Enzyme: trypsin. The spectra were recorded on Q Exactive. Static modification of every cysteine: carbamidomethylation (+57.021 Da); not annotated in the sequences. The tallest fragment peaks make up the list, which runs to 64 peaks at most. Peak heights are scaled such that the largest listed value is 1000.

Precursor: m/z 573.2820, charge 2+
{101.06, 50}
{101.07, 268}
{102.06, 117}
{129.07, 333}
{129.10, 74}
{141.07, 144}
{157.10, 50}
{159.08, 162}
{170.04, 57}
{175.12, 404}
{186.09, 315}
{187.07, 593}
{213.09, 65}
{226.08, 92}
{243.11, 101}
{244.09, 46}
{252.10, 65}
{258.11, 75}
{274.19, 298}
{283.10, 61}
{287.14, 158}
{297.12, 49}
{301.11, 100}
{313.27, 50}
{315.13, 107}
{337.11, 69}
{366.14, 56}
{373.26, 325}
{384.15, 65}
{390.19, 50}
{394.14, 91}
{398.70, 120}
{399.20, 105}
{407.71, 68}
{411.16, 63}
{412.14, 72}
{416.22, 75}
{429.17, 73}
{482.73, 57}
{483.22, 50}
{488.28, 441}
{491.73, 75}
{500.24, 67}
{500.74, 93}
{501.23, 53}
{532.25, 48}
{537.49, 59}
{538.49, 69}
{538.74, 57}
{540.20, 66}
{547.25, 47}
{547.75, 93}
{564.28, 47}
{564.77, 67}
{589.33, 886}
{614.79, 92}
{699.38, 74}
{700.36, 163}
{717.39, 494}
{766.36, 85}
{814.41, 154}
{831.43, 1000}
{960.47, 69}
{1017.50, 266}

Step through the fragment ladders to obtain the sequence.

Precursor at m/z 573.2820 and 2+, hence neutral mass 1144.549 Da.

y ladder (C-terminus first), start = water + proton (19.018):
y1 175.12: +156.10 = R
y2 274.19: +99.07 = V
y3 373.26: +99.07 = V
y4 488.28: +115.02 = D
y5 589.33: +101.05 = T
y6 717.39: +128.06 = Q
y7 831.43: +114.04 = N
y8 960.47: +129.04 = E
y9 1017.50: +57.03 = G
How far from the last y ion to MH+? 128.06 = a mass that would fit Q, or A + G

For the b series, read from the N-terminus and start from a proton (1.007):
b 129.07: +128.06 = a mass that would fit Q, or A + G
b 186.09: +57.02 = G
b 315.13: +129.04 = E
b 429.17: +114.04 = N

Reading, N- to C-terminus: (128.06 Da)GENQTDVVR (unresolved stretches are given as masses).

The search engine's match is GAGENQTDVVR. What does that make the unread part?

GA weighs 128.059, for the gap of 128.06.
The peptide's calculated mass is 1144.547 Da.

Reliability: 99%
Labelled peaks:
101.07 a2
102.06 imm E
129.07 b2
159.08 internal GE-CO
175.12 y1
186.09 b3
187.07 internal GE
226.08 internal EN-H2O
243.11 internal NQ
244.09 internal EN
258.11 internal AGE
274.19 y2
283.10 internal GEN-H2O
287.14 a4
297.12 b4-H2O
301.11 internal GEN
315.13 b4
373.26 y3
407.71 y7-NH3 2+
411.16 b5-H2O
412.14 b5-NH3
416.22 y7 2+
429.17 b5
488.28 y4
500.24 y9-H2O 2+
500.74 y9-NH3 2+
540.20 b6-NH3
564.28 prec-H2O 2+
589.33 y5
699.38 y6-H2O
700.36 y6-NH3
717.39 y6
814.41 y7-NH3
831.43 y7
960.47 y8
1017.50 y9